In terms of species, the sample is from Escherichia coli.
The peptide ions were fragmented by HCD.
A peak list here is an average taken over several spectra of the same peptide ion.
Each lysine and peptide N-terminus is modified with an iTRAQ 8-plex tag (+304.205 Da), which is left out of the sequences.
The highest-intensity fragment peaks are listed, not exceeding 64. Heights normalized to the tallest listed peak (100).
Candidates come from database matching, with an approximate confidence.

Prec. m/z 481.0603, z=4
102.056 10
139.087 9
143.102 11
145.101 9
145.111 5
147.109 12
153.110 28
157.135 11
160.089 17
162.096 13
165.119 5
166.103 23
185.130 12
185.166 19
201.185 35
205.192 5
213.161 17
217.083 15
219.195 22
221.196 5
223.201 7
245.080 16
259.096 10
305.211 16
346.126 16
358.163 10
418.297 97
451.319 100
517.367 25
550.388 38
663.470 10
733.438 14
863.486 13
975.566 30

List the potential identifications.
LVTDELVIALVK
Confidence: secure

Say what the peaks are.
{"imm E": 102.056, "internal-IA-CO": 157.135, "internal-IA": 185.130, "internal-LV-CO": 185.166, "internal-LV": 213.161, "internal-TD": 217.083, "internal-DE": 245.080, "intact tag": 305.211, "internal-TDE": 346.126, "internal-DEL": 358.163, "b1": 418.297, "y1": 451.319, "b2": 517.367, "y2": 550.388, "y3": 663.470, "b4": 733.438, "b6": 975.566}